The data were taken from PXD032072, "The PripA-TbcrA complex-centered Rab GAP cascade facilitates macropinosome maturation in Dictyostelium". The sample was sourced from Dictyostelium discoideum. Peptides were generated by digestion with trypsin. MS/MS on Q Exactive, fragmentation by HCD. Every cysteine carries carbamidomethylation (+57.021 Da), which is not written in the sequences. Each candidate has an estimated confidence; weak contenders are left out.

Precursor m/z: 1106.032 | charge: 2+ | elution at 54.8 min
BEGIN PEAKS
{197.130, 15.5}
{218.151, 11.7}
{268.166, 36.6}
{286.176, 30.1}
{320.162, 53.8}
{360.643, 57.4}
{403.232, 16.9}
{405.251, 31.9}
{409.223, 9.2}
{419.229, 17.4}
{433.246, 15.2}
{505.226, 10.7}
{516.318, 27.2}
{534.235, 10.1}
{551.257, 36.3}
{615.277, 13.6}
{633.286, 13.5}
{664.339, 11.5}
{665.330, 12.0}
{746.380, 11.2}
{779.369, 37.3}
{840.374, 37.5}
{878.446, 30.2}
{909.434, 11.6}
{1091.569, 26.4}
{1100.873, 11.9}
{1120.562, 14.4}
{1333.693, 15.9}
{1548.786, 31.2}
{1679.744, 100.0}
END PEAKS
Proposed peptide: ITAFVPNDGCLNYIQENDK
Probability correct: 0.90
Modifications: only the fixed ones
Molecular formula: C96H147N25O33S
Explained intensity: 53%
Backbone bonds with an ion: 7 of 18
Protein match: Small ribosomal subunit protein uS12 (rps23, Q55A19)
Organism: Dictyostelium discoideum
Precursor neutral mass: 2210.049 Da
Residues whose order the peaks leave open: I1-A3, P6-N12, E16-K19
Ion assignments: {"197.130": "b2-H2O", "268.166": "b3-H2O", "286.176": "b3", "320.162": "TAF internal", "405.251": "a4", "419.229": "TAFV internal", "433.246": "b4", "505.226": "y4", "615.277": "y5-H2O", "633.286": "y5", "746.380": "y6", "840.374": "y14++", "909.434": "y7", "1679.744": "y14"}